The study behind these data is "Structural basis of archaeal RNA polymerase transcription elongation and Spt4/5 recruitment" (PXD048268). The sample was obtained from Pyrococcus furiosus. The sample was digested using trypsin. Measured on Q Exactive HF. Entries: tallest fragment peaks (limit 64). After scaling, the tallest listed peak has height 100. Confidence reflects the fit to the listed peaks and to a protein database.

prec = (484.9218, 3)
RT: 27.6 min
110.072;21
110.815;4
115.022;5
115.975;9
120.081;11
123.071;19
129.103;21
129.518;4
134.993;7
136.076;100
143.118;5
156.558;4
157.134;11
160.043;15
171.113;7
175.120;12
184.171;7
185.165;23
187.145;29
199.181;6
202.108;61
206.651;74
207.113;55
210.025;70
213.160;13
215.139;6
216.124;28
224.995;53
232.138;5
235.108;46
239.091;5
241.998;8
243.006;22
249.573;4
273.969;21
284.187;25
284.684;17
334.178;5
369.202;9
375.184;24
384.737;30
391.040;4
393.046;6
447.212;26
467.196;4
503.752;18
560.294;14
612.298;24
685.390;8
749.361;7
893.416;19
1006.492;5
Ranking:
1) YAVLIGSHGWHGR | 99%
Elemental formula: C67H97N21O16; Monoisotopic mass: 1451.7422 Da; Explained intensity: 38%; From protein: MBL fold hydrolase (PFDSM3638_03460, A0A5C0XNM5); Measured neutral mass: 1451.744 Da; Order taken from the database: Y1-A2, G6-S7, G9-W10
Fragment ions: y1 (175.12); y2 (232.14); y3 (369.20); y5 (612.30); y6 (749.36); y6^2 (375.18); y8 (893.42); y8^2 (447.21); y9 (1006.49); y9^2 (503.75); y10^2 (560.29); b2 (235.11); b3 (334.18); a2 (207.11); Imm-H (110.07); Imm-Y (136.08)